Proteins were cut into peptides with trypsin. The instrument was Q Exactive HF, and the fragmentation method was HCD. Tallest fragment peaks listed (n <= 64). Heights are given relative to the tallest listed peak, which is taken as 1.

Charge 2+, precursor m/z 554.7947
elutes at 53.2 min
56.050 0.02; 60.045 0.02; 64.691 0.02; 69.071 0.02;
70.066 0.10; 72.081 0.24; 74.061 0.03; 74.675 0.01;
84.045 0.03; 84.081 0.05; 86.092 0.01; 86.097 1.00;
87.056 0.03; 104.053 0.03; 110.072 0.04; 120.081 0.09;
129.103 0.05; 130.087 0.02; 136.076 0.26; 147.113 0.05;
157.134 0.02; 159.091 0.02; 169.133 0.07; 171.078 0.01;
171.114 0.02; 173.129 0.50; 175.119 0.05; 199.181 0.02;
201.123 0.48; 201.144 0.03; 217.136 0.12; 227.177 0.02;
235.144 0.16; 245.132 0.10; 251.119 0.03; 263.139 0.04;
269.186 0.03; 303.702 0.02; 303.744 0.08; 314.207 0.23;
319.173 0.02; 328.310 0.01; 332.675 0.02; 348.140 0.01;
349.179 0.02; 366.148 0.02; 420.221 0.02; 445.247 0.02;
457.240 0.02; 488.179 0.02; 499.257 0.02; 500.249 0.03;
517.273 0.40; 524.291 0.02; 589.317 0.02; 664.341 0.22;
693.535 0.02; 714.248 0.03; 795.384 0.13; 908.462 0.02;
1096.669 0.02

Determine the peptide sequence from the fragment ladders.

The precursor at m/z 554.7947 with charge 2+ has a neutral mass of 1107.575 Da.

y ladder from the C-terminus, baseline water + proton = 19.018:
y1 175.119: +156.101 = R
y3 319.173: +144.054 = a gap that fits G + S (order open)
y4 420.221: +101.048 = T
y5 517.273: +97.052 = P
y6 664.341: +147.068 = F
y7 795.384: +131.043 = M
y8 908.462: +113.078 = L/I
Last y -> MH+ (whole peptide): 200.12 = a gap that fits L/I + S, or T + V (order open)

b ladder (N-terminus first), start = proton (1.007):
b2 201.123: +200.116 = a gap that fits L/I + S, or T + V (order open)
b3 314.207: +113.084 = L/I
b4 445.247: +131.040 = M

Sequence with mass gaps: [gap 200.116]LMFPT[gap 144.054]R. L is written for L/I.

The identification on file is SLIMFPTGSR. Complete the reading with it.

200.116 Da is SL, whose residues add up to 200.116.
144.054 Da is GS, whose residues add up to 144.053.
Whole peptide: calculated 1107.575 Da, measured 1107.575.

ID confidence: very high, 99%
Matched peaks: 60.045 [a1], 70.066 [Imm-P], 74.061 [Imm-T], 86.097 [Imm-L/I], 104.053 [Imm-M], 120.081 [Imm-F], 173.129 [a2], 175.119 [y1], 199.181 [internal-LI-CO], 201.123 [b2], 217.136 [internal-IM-CO], 227.177 [internal-LI], 245.132 [internal-IM], 314.207 [b3], 319.173 [y3], 332.675 [y6^2], 420.221 [y4], 445.247 [b4], 499.257 [y5-H2O], 500.249 [y5-NH3], 517.273 [y5], 664.341 [y6], 795.384 [y7], 908.462 [y8]